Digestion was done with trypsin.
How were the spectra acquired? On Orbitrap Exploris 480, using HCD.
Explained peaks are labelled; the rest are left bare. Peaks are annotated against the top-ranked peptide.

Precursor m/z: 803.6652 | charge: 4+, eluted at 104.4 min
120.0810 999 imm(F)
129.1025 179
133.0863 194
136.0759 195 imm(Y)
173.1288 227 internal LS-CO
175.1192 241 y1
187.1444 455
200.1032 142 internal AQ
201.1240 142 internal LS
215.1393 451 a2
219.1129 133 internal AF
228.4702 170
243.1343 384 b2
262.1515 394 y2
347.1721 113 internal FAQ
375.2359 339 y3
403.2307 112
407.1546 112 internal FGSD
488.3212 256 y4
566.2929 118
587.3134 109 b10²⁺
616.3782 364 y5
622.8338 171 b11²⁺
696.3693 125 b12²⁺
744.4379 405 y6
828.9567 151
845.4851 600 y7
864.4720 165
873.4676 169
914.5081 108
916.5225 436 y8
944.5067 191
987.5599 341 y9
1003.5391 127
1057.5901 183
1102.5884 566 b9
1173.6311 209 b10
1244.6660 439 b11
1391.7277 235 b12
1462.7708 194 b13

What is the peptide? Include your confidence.
LELAQYREVAAFAQFGSDLDAATQQLLSR
Certainty: firm

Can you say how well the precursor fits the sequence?
The m/z calculates to 803.6650, so the error is +0.2 ppm.

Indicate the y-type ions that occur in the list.
y1, y2, y3, y4, y5, y6, y7, y8 and y9.

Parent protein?
ATP synthase F(1) complex subunit alpha, mitochondrial (ATP5F1A, P25705), residues 435 to 463.

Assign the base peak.
It is imm(F) at m/z 120.0810: the immonium ion of phenylalanine.